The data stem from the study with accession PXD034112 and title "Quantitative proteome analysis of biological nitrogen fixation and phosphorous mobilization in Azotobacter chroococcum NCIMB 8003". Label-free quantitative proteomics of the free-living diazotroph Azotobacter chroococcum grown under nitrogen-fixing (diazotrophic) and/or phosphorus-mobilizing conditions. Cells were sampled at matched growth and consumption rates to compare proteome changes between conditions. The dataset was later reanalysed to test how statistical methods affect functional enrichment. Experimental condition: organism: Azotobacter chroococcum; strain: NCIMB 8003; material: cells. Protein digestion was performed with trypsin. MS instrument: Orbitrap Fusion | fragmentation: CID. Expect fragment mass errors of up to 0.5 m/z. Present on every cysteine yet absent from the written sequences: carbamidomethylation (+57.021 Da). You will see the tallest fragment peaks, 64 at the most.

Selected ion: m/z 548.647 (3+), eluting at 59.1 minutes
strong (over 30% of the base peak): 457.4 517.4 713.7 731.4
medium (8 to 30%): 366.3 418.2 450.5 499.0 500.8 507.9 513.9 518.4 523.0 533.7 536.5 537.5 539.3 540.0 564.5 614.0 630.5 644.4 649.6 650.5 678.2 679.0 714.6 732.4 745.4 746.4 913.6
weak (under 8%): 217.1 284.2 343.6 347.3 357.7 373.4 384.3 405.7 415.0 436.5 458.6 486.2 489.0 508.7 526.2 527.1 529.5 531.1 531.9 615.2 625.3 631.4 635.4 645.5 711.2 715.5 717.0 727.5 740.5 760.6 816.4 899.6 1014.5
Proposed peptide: KALAEMSPADIVATVK
Match confidence: 99%
Could also be: n/a
Elemental formula: C72H126N18O23S; Monoisotopic mass: 1642.8964 Da; Explained intensity: 59%; Cleavages seen: 9 of 15; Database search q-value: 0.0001; Neutral mass: 1642.919 Da; Residues the ladder does not order: K1-A4, E5-M6, T14-K16
Fragment matches:
457.4  y9++
517.4  y5
731.4  b7
745.4  y7
418.2  y4
507.9  b10++
649.6  b13++
614.0  b12++
500.8  y10++
630.5  y6
564.5  b11++
732.4  b7 13C
450.5  b9++
913.6  y9
644.4  b6
518.4  y5 13C
366.3  b4-H2O or b7++
746.4  y7 13C
1014.5  b10
415.0  b8++
384.3  b4
405.7  b8-H2O++
645.5  b6 13C
347.3  y3
631.4  y6 13C
899.6  b9
727.5  y7-H2O